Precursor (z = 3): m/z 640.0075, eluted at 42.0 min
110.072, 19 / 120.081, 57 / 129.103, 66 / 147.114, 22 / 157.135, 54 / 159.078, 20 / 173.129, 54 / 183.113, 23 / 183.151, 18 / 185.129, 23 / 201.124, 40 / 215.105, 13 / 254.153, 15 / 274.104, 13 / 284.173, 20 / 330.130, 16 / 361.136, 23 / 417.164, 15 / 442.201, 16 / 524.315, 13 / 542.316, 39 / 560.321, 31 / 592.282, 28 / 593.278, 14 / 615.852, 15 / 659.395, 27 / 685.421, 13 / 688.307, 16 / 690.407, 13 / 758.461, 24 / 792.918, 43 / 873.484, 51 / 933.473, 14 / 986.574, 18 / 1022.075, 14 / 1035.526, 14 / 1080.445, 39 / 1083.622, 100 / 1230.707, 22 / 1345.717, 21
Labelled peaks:
147.114 → y1
284.173 → y2
560.321 → y4
659.395 → y5
758.461 → y6
873.484 → y7
986.574 → y8
1083.622 → y9
542.316 → y9++
1230.707 → y10
615.852 → y10++
1345.717 → y11
201.124 → b2
688.307 → b7
129.103 → y1-H2O
183.113 → b2-H2O
254.153 → b3-H2O
173.129 → a2
159.078 → internal SA
215.105 → internal DV
274.104 → internal ASD
330.130 → internal DVD
361.136 → internal SASD
417.164 → internal SDVD
110.072 → Imm-H
120.081 → Imm-F
Best candidate: ISASDVDFPIDVVLYHK, 99%
Modifications: none
Precursor mass error: +6.4 ppm
Explained intensity: 71%
Bonds covered: 11 of 16
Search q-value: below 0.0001
Source protein: Peptidase (C3Y92_13140, A0A4P6I2Q2)
Position in protein: 179-195
Observed mass: 1917.001 Da
Order not shown by the fragments: I1-S2, A3-V6, L14-Y15

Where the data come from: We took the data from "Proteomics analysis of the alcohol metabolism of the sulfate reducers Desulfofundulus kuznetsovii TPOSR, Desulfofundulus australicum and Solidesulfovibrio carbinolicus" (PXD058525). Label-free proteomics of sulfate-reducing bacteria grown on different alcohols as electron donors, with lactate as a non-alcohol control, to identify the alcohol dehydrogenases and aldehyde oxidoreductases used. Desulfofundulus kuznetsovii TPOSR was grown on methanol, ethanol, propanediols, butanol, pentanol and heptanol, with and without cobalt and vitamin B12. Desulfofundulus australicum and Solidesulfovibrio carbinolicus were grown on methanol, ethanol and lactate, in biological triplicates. Recorded for this sample: material: cells; genotype: wild type; treatment: electron donor: methanol; dose: 20 mM; medium: sulfate basal medium with cobalt and vitamin B12; time: mid-exponential phase. Proteins were digested with trypsin. Instrument = Orbitrap Exploris 480; fragmentation = HCD.